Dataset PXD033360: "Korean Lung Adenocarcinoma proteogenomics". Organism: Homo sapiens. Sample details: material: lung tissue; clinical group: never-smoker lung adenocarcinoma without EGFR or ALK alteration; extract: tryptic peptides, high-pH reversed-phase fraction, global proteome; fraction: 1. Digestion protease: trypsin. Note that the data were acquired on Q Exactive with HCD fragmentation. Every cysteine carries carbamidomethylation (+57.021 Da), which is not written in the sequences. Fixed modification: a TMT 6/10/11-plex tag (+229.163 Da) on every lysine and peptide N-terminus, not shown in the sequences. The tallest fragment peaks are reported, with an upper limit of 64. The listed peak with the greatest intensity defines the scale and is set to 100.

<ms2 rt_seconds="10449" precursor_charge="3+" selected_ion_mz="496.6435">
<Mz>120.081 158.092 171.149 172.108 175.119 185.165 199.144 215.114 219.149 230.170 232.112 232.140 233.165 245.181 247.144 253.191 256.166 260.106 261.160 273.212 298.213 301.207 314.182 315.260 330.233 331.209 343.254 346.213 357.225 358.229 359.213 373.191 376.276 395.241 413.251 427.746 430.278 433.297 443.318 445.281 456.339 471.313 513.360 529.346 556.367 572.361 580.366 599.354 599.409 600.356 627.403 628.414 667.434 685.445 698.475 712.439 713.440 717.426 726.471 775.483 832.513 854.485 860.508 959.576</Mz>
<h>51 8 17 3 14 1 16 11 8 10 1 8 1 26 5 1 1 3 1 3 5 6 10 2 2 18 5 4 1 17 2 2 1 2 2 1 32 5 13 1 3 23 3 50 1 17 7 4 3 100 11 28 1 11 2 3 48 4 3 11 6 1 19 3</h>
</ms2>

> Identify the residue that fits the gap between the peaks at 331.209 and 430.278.
Delta = 99.069; match: valine (V) (residue mass 99.068).

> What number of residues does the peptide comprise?
Residues: 12.

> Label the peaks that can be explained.
y1+ +R (175.12), y2+ +G (232.14), y3+ +V (331.21), y4+ +V (430.28), y5+ +V (529.35), y6+ +V (628.41), y7+ +F (775.48), b1+ +A (301.21), b2+ +G (358.23), b3+ +I (471.31), b4+ +E (600.36), b5+ +I (713.44), b6+ +F (860.51), b7+ +V (959.58), y1-NH3+ (158.09), y2-NH3+ (215.11), y3-NH3+ (314.18), y4-NH3+ (413.25), a1+ (273.21), a2+ (330.23), a3+ (443.32), a4+ (572.36), a5+ (685.45), a6+ (832.51), int(VV-CO) (171.15), int(VV) (199.14), int(FV-CO) (219.15), int(IF-CO) (233.17), int(FV) (247.14), int(VVG) (256.17), int(IF) (261.16), int(VVV) (298.21), int(FVV) (346.21), int(FVVV) (445.28), immonium F (120.08), intact tag (230.17)

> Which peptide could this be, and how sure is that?
AGIEIFVVVVGR (near certain)

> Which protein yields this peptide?
Collagen alpha-1(VI) chain (COL6A1, P12109), residues 965 to 976.